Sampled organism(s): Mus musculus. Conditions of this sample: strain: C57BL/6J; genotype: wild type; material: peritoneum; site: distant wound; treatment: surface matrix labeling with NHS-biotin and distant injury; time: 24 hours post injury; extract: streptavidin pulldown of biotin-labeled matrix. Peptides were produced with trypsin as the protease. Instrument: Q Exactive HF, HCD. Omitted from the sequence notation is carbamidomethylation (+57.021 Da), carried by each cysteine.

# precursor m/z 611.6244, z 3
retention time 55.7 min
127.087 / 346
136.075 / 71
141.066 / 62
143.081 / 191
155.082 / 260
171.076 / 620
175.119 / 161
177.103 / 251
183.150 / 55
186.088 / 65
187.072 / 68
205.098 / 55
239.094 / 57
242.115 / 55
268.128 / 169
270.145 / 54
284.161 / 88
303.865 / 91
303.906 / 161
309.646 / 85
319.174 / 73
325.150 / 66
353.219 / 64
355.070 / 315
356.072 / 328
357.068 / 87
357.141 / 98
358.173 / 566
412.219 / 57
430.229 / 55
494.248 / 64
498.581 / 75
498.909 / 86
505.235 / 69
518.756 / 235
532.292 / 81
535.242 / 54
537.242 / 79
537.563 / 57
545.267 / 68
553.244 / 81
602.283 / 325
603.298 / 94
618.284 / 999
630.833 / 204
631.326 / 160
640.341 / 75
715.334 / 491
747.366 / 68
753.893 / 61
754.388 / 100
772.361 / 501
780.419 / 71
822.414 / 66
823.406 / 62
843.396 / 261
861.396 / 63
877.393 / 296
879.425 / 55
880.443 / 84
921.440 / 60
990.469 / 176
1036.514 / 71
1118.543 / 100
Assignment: GPP(ox)GPMGPP(ox)GLAGPP(ox)GESGR
Probability correct: 65%
Lower-ranked matches: n/a
Observed mass: 1831.851 Da
Peak identities: y1 = 175.119; y3 = 319.174; y5 = 505.235; y6 = 618.284; y6^2 = 309.646; y7 = 715.334; y7^2 = 358.173; y8 = 772.361; y9 = 843.396; b2 = 155.082; b3 = 268.128; b4 = 325.150; b6 = 553.244; b10 = 877.393; b11 = 990.469; b13 = 1118.543; y13-H2O^2 = 603.298; y19-H2O^2 = 879.425; b6-H2O = 535.242; a2 = 127.087; int P(ox)G-CO = 143.081; int P(ox)G = 171.076; int GE = 187.072; int P(ox)GL = 284.161; int P(ox)GLAG = 412.219